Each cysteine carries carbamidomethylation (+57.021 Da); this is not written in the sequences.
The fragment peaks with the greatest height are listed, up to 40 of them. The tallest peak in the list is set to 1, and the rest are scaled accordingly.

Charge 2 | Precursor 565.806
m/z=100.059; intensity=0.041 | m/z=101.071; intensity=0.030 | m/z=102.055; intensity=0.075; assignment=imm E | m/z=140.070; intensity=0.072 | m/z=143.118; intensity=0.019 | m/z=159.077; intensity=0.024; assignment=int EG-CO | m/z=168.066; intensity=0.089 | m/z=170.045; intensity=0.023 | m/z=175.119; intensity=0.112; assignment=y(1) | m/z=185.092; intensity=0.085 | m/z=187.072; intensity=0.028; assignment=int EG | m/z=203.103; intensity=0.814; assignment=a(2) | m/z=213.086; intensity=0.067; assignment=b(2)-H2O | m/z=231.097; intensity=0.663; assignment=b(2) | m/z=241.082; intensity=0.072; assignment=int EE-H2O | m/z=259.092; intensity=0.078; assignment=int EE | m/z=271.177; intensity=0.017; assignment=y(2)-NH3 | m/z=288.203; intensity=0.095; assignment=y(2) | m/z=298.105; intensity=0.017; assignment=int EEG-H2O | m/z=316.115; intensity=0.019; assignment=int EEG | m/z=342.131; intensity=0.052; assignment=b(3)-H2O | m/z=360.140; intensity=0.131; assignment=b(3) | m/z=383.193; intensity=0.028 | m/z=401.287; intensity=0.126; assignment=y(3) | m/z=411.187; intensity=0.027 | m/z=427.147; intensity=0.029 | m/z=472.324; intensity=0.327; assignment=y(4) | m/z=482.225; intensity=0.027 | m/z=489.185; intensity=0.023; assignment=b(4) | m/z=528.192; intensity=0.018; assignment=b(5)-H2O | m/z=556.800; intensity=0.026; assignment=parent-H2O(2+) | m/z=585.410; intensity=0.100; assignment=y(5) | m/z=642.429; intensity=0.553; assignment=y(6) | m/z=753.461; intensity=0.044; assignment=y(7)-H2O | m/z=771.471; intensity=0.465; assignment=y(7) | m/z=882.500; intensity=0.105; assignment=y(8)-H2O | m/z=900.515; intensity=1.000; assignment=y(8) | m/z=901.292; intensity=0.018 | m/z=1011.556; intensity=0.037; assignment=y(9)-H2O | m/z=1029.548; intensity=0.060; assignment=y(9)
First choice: TEEEGLALIR - 50%; alternatively TEEEGLALLR - 50%

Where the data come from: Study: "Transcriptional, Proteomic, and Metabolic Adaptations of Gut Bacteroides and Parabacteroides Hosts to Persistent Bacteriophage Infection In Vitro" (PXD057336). Digestion was done with trypsin. Setup: Orbitrap Exploris 480, HCD.